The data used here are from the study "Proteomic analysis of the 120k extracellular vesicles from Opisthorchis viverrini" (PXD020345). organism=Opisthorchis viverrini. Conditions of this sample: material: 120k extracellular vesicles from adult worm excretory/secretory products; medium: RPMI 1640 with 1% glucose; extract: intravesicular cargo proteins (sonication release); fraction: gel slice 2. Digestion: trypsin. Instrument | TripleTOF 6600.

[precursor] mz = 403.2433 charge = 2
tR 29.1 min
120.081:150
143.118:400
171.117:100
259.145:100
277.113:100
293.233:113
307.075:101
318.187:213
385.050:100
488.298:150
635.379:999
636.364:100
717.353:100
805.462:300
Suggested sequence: GLFEVLK
ID confidence: fairly confident, 90%
Mods: none
Formula: C39H64N8O10
Share of listed intensity explained: 70%
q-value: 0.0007
Measured neutral mass: 804.472 Da
Order taken from the database: G1-L2, E4-K7
What each peak is:
120.081:150 "immonium F"
143.118:400 "a2"
171.117:100 "b2"
259.145:100 "n/a"
277.113:100 "internal-FE"
293.233:113 "n/a"
307.075:101 "n/a"
318.187:213 "b3"
385.050:100 "n/a"
488.298:150 "y4"
635.379:999 "y5"
636.364:100 "n/a"
717.353:100 "n/a"
805.462:300 "n/a"